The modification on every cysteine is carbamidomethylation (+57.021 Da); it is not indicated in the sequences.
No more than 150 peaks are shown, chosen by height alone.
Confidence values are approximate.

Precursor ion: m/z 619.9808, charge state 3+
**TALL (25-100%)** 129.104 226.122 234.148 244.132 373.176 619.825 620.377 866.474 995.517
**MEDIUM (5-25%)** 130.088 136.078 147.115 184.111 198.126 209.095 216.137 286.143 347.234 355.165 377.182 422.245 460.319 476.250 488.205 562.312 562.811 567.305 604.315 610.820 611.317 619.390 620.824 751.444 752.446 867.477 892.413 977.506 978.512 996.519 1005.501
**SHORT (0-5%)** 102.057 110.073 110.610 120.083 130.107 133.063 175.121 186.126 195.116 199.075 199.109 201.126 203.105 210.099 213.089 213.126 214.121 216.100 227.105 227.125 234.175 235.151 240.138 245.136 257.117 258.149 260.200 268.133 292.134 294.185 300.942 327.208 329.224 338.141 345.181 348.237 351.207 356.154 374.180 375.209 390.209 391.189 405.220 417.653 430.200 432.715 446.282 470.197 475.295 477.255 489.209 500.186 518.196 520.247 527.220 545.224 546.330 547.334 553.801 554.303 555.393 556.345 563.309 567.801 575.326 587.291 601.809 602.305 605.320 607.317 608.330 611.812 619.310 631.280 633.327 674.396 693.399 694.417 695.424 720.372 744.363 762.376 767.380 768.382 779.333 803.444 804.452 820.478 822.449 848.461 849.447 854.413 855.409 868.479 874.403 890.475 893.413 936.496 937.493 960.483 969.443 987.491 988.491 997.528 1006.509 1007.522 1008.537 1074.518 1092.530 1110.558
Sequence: GKEFIVNTDSYQVSDR (highly likely, 90%)
Monoisotopic mass: 1856.8905 Da; Precursor mass error: +16.2 ppm; Intensity explained: 7%; Cleavages seen: 10 of 15; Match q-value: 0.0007; Organism: Carnobacterium maltaromaticum; Neutral mass: 1856.921 Da; Residues whose order the peaks leave open: G1-K2, E3-I5, N7-T8, S14-D15
Assigned peaks:
- y1, 175.121
- y3, 377.182
- y4, 476.250
- y5, 604.315
- y6, 767.380
- y7, 854.413
- y8, 969.443
- b2, 186.126
- b5, 575.326
- b6, 674.396
- y5-NH3, 587.291
- b9-NH3, 987.491
- b10-NH3, 1074.518
- a5, 547.334
- imm. E, 102.057
- imm. F, 120.083
- imm. Y, 136.078
- y4 iso1, 477.255
- y5 iso1, 605.320
- y6 iso1, 768.382
- y7 iso1, 855.409
- b9-NH3 iso1, 988.491

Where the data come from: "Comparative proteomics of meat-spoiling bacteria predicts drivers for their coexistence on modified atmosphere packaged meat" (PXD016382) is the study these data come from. Sample conditions: material: bacterial cells; medium: meat simulation medium; time: exponential growth phase. Digest: trypsin. MS/MS on Q Exactive HF-X, fragmentation by HCD.